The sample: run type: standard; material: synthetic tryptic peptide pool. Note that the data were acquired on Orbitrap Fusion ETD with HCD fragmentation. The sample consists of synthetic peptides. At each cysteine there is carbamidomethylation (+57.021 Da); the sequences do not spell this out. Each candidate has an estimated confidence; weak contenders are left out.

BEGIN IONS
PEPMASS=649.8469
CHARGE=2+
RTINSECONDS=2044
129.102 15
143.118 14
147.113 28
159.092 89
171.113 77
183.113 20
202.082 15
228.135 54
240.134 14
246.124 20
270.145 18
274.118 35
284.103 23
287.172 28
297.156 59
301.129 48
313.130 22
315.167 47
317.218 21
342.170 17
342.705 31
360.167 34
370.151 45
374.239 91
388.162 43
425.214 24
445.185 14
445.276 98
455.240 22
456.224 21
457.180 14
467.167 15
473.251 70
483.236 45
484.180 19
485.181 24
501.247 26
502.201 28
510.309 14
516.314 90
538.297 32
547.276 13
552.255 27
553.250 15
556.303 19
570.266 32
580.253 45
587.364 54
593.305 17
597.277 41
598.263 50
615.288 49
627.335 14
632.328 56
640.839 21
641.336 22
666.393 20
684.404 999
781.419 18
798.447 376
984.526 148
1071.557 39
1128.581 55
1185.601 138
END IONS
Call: IGGSWNPAAAGGLK (confidence 0.99)
Modified residues: none
Formula: C58H91N17O17
Theoretical neutral mass: 1297.6779 Da
Bonds covered: 11 of 13
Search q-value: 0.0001
Ion assignments:
y8+: 684.404
y9+: 798.447
y10+: 984.526
y13+: 1185.601
y5+: 445.276
y4+: 374.239
y6+: 516.314
immonium W: 159.092
b2+: 171.113
a5+: 473.251
b4-H2O+: 297.156
y12+: 1128.581
b3+: 228.135
b6-NH3+: 598.263
b6+: 615.288
int. WN: 301.129
b4+: 315.167
int. SWN-H2O: 370.151
b5-H2O+: 483.236
int. SWN: 388.162
b6-H2O+: 597.277
y11+: 1071.557
int. SW: 274.118
y8++: 342.705
a4+: 287.172
y1+: 147.113
b5+: 501.247
int. PAAAGG: 425.214
precursor-NH3++: 641.336
precursor-H2O++: 640.839
y3+: 317.218
int. SW-CO: 246.124
y9-NH3+: 781.419
y13++: 593.305
int. GGS: 202.082
y1-H2O+: 129.102
a2+: 143.118
int. PAA: 240.134
int. GSWN: 445.185